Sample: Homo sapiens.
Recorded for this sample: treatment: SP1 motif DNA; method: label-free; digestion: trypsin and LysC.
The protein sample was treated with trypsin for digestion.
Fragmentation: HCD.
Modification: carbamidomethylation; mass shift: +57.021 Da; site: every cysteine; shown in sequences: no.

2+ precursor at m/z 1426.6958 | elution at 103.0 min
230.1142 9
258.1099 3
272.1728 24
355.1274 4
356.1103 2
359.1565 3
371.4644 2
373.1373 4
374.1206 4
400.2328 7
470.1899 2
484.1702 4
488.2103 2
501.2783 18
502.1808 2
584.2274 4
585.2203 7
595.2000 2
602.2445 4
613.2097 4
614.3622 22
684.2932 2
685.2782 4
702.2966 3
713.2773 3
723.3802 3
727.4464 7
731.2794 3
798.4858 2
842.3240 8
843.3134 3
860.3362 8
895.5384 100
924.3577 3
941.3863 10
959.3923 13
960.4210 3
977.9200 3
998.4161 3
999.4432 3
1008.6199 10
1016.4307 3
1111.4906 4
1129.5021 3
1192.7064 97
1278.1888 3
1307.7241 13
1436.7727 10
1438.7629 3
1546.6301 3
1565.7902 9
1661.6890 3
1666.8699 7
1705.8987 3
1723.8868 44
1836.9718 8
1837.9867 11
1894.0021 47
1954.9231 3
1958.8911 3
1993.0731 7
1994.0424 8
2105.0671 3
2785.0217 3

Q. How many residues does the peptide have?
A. Number of residues: 26.

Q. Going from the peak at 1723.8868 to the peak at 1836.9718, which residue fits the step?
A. Observed 113.0850, residue mass 113.0841, matched to leucine or isoleucine (L/I).

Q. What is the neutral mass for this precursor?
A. Subtract 1.00728 from the m/z and multiply the result by 2: 2851.377 Da.

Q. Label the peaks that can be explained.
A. {"230.1142": "b2", "258.1099": "internal-QE", "272.1728": "y2", "355.1274": "internal-EQD-H2O", "356.1103": "internal-DEE-H2O", "359.1565": "b3", "373.1373": "internal-EQD", "374.1206": "internal-DEE", "400.2328": "y3", "470.1899": "b4-NH3", "501.2783": "y4", "502.1808": "internal-EQDE", "584.2274": "b5-H2O", "585.2203": "b5-NH3", "602.2445": "b5", "614.3622": "y5", "713.2773": "b6-H2O", "727.4464": "y6", "731.2794": "b6", "798.4858": "y7", "842.3240": "b7-H2O", "843.3134": "b7-NH3", "860.3362": "b7", "895.5384": "y8", "941.3863": "b8-H2O", "959.3923": "b8", "998.4161": "b9-H2O", "1008.6199": "y9", "1016.4307": "b9", "1111.4906": "b10-H2O", "1129.5021": "b10", "1192.7064": "y11", "1307.7241": "y12", "1436.7727": "y13", "1666.8699": "y15", "1705.8987": "y16-H2O", "1723.8868": "y16", "1836.9718": "y17", "1837.9867": "y17 iso1", "1894.0021": "y18", "1993.0731": "y19", "2105.0671": "y20-NH3"}

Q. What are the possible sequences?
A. TQEQDEEVGLGTEEDPSLPALLTQPR (near certain)

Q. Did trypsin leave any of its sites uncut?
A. No.

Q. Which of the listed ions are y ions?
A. y2, y3, y4, y5, y6, y7, y8, y9, y11, y12, y13, y15, y16, y17, y18 and y19.